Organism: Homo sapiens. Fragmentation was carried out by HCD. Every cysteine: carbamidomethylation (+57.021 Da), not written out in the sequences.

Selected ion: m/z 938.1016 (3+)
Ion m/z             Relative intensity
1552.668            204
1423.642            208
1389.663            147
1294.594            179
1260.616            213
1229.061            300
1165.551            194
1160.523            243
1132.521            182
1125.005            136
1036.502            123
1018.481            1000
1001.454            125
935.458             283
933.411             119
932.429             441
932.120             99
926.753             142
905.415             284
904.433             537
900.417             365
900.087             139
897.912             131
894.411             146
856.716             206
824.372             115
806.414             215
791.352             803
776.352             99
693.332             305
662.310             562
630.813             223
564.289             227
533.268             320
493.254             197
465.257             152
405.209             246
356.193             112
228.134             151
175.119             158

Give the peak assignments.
[(776.352, "y6"), (1018.481, "y8"), (1132.521, "y9"), (1260.616, "y10"), (630.813, "y10++"), (1389.663, "y11"), (824.372, "y13++"), (1125.005, "y18++"), (1160.523, "y19++"), (1229.061, "y20++"), (228.134, "b2"), (356.193, "b3"), (493.254, "b4"), (564.289, "b5"), (693.332, "b6"), (806.414, "b7"), (935.458, "b8"), (1036.502, "b9"), (1165.551, "b10"), (1294.594, "b11"), (1423.642, "b12"), (1552.668, "b13"), (897.912, "b15++"), (1001.454, "y8-NH3"), (465.257, "a4"), (932.429, "prec-NH3+++")]

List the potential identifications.
LNQHAELETEEEEKNLEEQTERN
Confidence in the match: 0.99

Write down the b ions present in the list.
b2, b3, b4, b5, b6, b7, b8, b9, b10, b11, b12, b13 and b15.

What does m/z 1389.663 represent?
For m/z 1389.663, the assignment is y11: the last 11 residues (EKNLEEQTERN), charge 1+.